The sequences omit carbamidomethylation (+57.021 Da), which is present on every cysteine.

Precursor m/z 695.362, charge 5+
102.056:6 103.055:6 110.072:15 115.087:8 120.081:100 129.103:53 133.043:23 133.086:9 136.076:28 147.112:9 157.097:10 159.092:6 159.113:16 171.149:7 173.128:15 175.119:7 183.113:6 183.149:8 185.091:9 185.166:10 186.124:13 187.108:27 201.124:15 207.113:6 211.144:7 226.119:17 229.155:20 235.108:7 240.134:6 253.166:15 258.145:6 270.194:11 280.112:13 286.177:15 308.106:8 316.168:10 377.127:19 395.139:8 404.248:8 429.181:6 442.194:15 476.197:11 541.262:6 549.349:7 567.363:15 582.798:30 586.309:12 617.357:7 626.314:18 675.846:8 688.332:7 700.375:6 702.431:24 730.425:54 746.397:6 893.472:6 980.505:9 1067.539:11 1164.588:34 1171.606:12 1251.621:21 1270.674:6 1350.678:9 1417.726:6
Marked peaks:
immonium E 102.056
immonium F 120.081
y1-H2O 129.103
immonium C(cam) 133.043
immonium Y 136.076
y1 147.112
SP-CO internal 157.097
SV-CO internal 159.113
LS-CO internal 173.128
b3-H2O++ 175.119
LS-H2O internal 183.113
PL-CO internal 183.149
SP internal 185.091
SV internal 187.108
LS internal 201.124
FS-CO internal 207.113
PL internal 211.144
PQ internal 226.119
FS internal 235.108
b2-NH3 253.166
y2-H2O 258.145
b2 270.194
CF-CO internal 280.112
SVV internal 286.177
CF internal 308.106
CFS-H2O internal 377.127
CFS internal 395.139
y3 404.248
PQTD internal 442.194
PQTDV internal 541.262
b5-H2O 549.349
b5 567.363
y10++ 582.798
b10++ 586.309
y5 617.357
y11++ 626.314
y12++ 675.846
PQTDVF internal 688.332
b12-H2O++ 700.375
a6 702.431
b6 730.425
y6 746.397
y7 893.472
y8 980.505
y9 1067.539
y10 1164.588
b10 1171.606
y11 1251.621
b11 1270.674
y12 1350.678
b12 1417.726
Plausible peptides:
#1 LRPLSYPQTDVFLVCFSVVSPSSFENVKEK (near certain)
PTMs: only the fixed ones | Theoretical neutral mass: 3471.7748 Da | Intensity explained: 86% | Protein: Cell division control protein 42 homolog (CDC42, P60953) | Position in protein: 67-96 | Order not shown by the fragments: L1-R2, P3-S5, P7-D10, L13-V18, N26-V27, K28-E29

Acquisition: Material from Homo sapiens was analysed. Recorded for this sample: material: peripheral blood mononuclear cells; treatment: inflammatory stimulation; extract: cytoplasmic protein fraction; method: Q Exactive, shotgun LC-MS/MS. Digestion of the proteins employed trypsin. These are HCD spectra.